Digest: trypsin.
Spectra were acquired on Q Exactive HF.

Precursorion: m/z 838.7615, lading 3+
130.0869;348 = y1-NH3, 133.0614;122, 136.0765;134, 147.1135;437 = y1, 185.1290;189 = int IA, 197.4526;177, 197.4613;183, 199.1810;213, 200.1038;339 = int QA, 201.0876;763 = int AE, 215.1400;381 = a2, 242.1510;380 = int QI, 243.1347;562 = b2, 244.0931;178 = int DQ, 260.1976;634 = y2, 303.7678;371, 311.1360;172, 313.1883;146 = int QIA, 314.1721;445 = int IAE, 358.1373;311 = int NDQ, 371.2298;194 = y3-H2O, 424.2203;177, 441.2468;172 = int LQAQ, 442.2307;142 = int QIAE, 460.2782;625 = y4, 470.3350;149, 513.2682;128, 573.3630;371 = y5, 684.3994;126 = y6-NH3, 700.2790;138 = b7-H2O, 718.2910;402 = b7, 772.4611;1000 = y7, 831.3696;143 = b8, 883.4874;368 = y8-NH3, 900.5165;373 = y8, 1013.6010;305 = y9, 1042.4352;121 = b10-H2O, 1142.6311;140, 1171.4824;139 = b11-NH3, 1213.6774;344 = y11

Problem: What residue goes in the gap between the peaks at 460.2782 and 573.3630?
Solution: The match is leucine or isoleucine (L/I): gap 113.0848, residue mass 113.0841.

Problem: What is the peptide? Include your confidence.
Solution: LEGDSTDLNDQIAELQAQIAELK
Conf.: almost certain, 99%

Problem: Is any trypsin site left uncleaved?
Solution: None were missed.

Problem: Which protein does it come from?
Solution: Myosin-9 (MYH9, F6X485), residues 1074 to 1096.

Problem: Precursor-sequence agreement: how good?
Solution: Calculation gives m/z 838.7572, hence an error of +5.2 ppm.